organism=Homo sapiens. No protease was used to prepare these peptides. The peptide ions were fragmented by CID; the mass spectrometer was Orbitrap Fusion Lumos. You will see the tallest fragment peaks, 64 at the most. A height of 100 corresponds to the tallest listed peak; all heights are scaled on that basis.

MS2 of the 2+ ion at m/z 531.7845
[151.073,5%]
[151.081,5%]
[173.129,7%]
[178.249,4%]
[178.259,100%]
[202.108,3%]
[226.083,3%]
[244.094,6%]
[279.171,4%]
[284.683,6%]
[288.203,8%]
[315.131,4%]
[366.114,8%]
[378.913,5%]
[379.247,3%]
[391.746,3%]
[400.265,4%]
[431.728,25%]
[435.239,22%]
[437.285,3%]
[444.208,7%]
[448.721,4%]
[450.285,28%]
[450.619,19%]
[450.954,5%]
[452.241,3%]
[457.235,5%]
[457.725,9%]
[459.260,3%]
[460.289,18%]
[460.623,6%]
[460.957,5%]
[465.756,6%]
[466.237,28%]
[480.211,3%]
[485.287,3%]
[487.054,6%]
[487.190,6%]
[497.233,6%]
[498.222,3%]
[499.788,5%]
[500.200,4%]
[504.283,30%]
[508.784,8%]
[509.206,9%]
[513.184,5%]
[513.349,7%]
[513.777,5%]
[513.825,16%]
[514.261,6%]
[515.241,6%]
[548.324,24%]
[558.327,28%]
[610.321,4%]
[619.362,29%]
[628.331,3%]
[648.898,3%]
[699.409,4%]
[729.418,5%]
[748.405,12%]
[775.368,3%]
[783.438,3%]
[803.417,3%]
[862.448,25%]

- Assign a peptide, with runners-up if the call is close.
  SLNEAIM(ox)RL
ID confidence: 0.99
Alternatives: none

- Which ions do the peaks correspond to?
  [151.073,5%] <?>
[151.081,5%] <?>
[173.129,7%] <a2>
[178.249,4%] <?>
[178.259,100%] <?>
[202.108,3%] <?>
[226.083,3%] <?>
[244.094,6%] <?>
[279.171,4%] <?>
[284.683,6%] <?>
[288.203,8%] <y2>
[315.131,4%] <internal-NEA>
[366.114,8%] <?>
[378.913,5%] <?>
[379.247,3%] <?>
[391.746,3%] <?>
[400.265,4%] <?>
[431.728,25%] <y7++>
[435.239,22%] <y3>
[437.285,3%] <?>
[444.208,7%] <b4>
[448.721,4%] <?>
[450.285,28%] <?>
[450.619,19%] <?>
[450.954,5%] <?>
[452.241,3%] <?>
[457.235,5%] <b8-H2O++>
[457.725,9%] <b8-NH3++>
[459.260,3%] <?>
[460.289,18%] <?>
[460.623,6%] <?>
[460.957,5%] <?>
[465.756,6%] <?>
[466.237,28%] <b8++>
[480.211,3%] <?>
[485.287,3%] <?>
[487.054,6%] <?>
[487.190,6%] <?>
[497.233,6%] <b5-H2O>
[498.222,3%] <b5-NH3>
[499.788,5%] <parent-CH4SO++>
[500.200,4%] <?>
[504.283,30%] <?>
[508.784,8%] <?>
[509.206,9%] <?>
[513.184,5%] <?>
[513.349,7%] <?>
[513.777,5%] <?>
[513.825,16%] <?>
[514.261,6%] <?>
[515.241,6%] <?>
[548.324,24%] <y4>
[558.327,28%] <?>
[610.321,4%] <b6-H2O>
[619.362,29%] <y5>
[628.331,3%] <b6>
[648.898,3%] <?>
[699.409,4%] <?>
[729.418,5%] <?>
[748.405,12%] <y6>
[775.368,3%] <b7>
[783.438,3%] <?>
[803.417,3%] <?>
[862.448,25%] <y7>

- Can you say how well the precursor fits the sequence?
  The m/z calculates to 531.7842, so the error is +0.5 ppm.

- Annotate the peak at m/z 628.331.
  Ion: b6. m/z: 628.331. Corresponds to the first 6 residues (SLNEAI), charge 1+.